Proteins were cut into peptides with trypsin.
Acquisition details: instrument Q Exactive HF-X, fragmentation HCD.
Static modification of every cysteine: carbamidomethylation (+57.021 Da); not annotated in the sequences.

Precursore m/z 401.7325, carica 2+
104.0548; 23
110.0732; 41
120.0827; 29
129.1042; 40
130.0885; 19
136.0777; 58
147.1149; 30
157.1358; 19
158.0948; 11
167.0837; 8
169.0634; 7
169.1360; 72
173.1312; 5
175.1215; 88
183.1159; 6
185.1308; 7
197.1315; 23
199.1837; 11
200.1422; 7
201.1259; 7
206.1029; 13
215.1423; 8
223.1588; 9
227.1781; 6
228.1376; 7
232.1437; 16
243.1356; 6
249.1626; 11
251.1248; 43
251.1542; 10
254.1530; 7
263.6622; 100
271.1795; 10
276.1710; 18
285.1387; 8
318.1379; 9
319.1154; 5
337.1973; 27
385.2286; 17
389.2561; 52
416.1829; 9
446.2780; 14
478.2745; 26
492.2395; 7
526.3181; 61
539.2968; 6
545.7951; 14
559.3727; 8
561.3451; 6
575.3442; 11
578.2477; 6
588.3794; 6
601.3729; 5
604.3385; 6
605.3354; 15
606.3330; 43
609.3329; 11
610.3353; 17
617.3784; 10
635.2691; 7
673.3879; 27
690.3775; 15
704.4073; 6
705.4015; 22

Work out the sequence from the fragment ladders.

The 2+ precursor at m/z 401.7325 corresponds to a neutral mass of 801.450 Da.

y-ion series, C-terminus onward, starting at 19.018 (water plus a proton):
y1 147.1149: +128.0971 = K
y 478.2745: +331.1596 = unidentified residues
y 606.3330: +128.0585 = possibly Q, or A + G (order not shown)
y 705.4015: +99.0685 = V
Last y ion to whole peptide (MH+): 97.06 = P

b ions: N-terminus first, starting mass one proton (1.007):
b2 197.1315: +196.1242 = possibly P + V (order not shown)
b3 254.1530: +57.0215 = G

Between the cleavages of b 254.1530 and y 478.2745, by the precursor mass: 71.04 = A

Putting the steps together: PVGA[gap 331.1596]K. This is not a full sequence.

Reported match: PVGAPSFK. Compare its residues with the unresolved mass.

331.1596: PSF, 331.153 by calculation
Peptide mass: 801.438 Da (calculated).

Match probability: 0.98
Fragment ions: F immonium = 120.0827, y1-H2O = 129.1042, y1-NH3 = 130.0885, y1 = 147.1149, a2 = 169.1360, b2 = 197.1315, VGA internal = 228.1376, b3 = 254.1530, y4 = 478.2745, y6 = 606.3330, y7 = 705.4015